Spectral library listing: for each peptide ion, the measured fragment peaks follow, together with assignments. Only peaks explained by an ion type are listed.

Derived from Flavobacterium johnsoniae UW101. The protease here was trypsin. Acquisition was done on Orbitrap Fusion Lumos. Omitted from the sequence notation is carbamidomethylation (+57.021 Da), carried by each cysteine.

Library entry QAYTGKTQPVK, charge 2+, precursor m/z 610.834
- 129.102 ... 38 <y(1)-H2O>
- 130.086 ... 21 <y(1)-NH3>
- 136.075 ... 43 <imm Y>
- 147.112 ... 42 <y(1)>
- 169.133 ... 20 <int PV-CO>
- 172.107 ... 42 <a(2)>
- 182.092 ... 37 <b(2)-H2O>
- 197.128 ... 11 <int PV>
- 200.102 ... 35 <b(2)>
- 230.113 ... 12 <int TQ>
- 343.233 ... 56 <y(3)>
- 345.156 ... 14 <b(3)-H2O>
- 363.165 ... 15 <b(3)>
- 511.287 ... 14 <y(9) 2+>
- 537.785 ... 12 <b(10) 2+>
- 546.802 ... 13 <y(10) 2+>
- 547.309 ... 15 <y(10) 2+ isotope>
- 572.338 ... 14 <y(5)>
- 601.830 ... 93 <prec-H2O 2+>
- 602.328 ... 100 <prec-H2O 2+ isotope>
- 739.443 ... 12 <y(7)-H2O>
- 757.454 ... 50 <y(7)>
- 858.501 ... 66 <y(8)>
- 860.424 ... 17 <b(8)-H2O>
- 861.411 ... 20 <b(8)-NH3>
- 1021.563 ... 77 <y(9)>
- 1092.604 ... 15 <y(10)>
Conf.: 99%